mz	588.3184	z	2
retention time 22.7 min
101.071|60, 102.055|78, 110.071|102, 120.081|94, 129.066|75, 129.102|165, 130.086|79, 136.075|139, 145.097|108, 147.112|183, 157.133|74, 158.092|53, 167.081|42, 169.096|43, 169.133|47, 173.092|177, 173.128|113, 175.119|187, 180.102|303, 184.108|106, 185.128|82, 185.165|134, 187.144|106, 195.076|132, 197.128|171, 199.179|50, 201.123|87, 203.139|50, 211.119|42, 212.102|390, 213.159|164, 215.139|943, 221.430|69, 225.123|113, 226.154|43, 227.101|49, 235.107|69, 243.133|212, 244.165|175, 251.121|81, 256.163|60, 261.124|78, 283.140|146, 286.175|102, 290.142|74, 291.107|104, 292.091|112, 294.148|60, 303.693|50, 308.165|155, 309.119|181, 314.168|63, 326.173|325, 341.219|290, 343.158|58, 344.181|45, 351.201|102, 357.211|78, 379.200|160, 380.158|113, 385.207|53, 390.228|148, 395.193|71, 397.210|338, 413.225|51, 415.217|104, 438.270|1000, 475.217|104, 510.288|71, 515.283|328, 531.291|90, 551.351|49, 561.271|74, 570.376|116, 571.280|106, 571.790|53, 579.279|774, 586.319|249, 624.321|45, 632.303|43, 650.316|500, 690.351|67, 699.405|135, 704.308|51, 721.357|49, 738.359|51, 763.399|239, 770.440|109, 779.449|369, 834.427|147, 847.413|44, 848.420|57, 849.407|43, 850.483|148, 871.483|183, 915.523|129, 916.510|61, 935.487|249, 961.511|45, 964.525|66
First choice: NPNAPMLPPPK (confidence 0.99)
Mods: none | Formula: C53H86N14O14S | Bond coverage: 9 of 10 | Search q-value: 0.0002 | Species: Homo sapiens
Fragment assignments:
y1-H2O: 129.102
y1-NH3: 130.086
y1: 147.112
a2: 184.108
b2-NH3: 195.076
b2: 212.102
y2-H2O: 226.154
y2: 244.165
PNA internal: 283.140
b3-NH3: 309.119
y3: 341.219
b4-NH3: 380.158
y7++: 390.228
y4: 438.270
y10++: 531.291
y5: 551.351
b7: 738.359
y7: 779.449
y8: 850.483
y9: 964.525

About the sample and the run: The sample was obtained from Homo sapiens. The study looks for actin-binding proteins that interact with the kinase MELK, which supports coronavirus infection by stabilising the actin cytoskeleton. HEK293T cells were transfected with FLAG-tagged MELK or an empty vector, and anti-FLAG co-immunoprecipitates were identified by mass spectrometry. Conditions of this sample: strain: HEK293T; material: cell lysate; extract: anti-FLAG immunoprecipitate, 3×FLAG peptide eluate; time: 48 h after transfection. The protein sample was treated with trypsin for digestion. Instrument = Q Exactive HF; fragmentation = HCD.